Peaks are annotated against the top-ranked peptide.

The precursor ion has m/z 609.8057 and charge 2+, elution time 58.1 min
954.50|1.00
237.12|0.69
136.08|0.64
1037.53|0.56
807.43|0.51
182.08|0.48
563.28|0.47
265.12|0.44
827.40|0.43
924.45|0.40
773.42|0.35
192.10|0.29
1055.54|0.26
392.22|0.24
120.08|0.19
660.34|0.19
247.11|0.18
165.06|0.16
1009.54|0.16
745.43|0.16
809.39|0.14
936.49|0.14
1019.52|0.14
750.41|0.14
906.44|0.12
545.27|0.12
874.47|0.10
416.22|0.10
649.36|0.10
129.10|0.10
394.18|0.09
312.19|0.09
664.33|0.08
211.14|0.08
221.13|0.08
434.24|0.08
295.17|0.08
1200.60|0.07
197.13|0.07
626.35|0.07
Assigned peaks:
F immonium	120.08
Y immonium	136.08
y1	182.08
int. PL	211.14
a2	237.12
b2-H2O	247.11
b2	265.12
y2	295.17
y3	392.22
b3-H2O	394.18
int. GTKE	416.22
int. FGTK	434.24
y5	649.36
y6	750.41
y7	807.43
b7-H2O	809.39
b7	827.40
b8-H2O	906.44
b8	924.45
y8-H2O	936.49
y8	954.50
a9	1009.54
b9-H2O	1019.52
b9	1037.53
y9	1055.54
Best hit: YTFGTKEPLY
P(correct): 99%
Calculated monoisotopic mass: 1217.5968 Da
Backbone bonds with an ion: 8 of 9
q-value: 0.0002
Organism: Homo sapiens
Neutral mass: 1217.597 Da

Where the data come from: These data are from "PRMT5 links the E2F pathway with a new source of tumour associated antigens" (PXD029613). Sample origin: Homo sapiens. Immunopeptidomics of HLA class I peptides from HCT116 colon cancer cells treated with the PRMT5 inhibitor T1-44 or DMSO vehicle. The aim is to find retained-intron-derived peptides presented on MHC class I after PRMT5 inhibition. These are peptides measured without any protease digest. Analysis was carried out on Orbitrap Fusion Lumos.